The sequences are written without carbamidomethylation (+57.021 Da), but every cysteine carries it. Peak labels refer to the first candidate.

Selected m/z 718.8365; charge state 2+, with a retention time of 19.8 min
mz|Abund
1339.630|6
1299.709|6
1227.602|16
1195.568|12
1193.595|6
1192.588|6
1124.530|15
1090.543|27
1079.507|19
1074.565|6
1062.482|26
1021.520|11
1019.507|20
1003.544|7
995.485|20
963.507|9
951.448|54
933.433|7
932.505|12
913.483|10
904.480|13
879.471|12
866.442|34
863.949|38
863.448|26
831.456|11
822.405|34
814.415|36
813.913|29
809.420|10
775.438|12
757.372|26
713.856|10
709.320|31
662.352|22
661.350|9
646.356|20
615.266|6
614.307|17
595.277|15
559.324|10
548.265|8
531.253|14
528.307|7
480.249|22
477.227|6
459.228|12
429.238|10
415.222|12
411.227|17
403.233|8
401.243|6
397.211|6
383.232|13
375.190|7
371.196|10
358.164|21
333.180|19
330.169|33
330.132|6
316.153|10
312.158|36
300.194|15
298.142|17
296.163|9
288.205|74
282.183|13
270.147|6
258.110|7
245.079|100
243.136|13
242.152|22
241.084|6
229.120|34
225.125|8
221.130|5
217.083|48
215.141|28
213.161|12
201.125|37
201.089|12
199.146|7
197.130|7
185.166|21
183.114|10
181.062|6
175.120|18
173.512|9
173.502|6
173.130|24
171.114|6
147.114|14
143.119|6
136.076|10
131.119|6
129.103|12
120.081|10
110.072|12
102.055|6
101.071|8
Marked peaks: y1 147.114; y3 333.180; y4 480.249; y5 595.277; y6 709.320; y7 822.405; y8 951.448; y9 1079.507; y10 1192.588; b2 245.079; b3 358.164; b5 615.266; y1-H2O 129.103; y3-NH3 316.153; y8-H2O 933.433; y9-NH3 1062.482; y9-H2O^2+ 531.253; a2 217.083; a3 330.169; ELQ internal 371.196; immonium Q 101.071; immonium E 102.055; immonium F 120.081; y10 isotope 1193.595
Top candidate: DELQELNDFGEK
Certainty: secure, 99%
Modified residues: none; Formula: C61H93N15O25; Theoretical neutral mass: 1435.6467 Da; Intensity explained: 32%; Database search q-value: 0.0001; From protein: D-arabinose dehydrogenase [NAD(P)+] heavy chain (ARA1, P38115); Species: Saccharomyces cerevisiae; Measured neutral mass: 1435.658 Da; Stretches of unproven order: D1-E2, G10-E11
Likely co-fragmented peptide: IDTVVISAQHADEISTADLR (3+), giving y1 175.120; b2 229.120; y2 288.205; y3 403.233; b4 429.238; b5 528.307; y6 662.352; y7 775.438; y8 904.480; y9 1019.507; y10 1090.543; y11 1227.602

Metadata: The sample material stems from Saccharomyces cerevisiae. Recorded for this sample: method: nano C18 LC, Orbitrap Fusion DDA, label-free. Proteolytic enzyme: trypsin. The peptide ions were fragmented by HCD.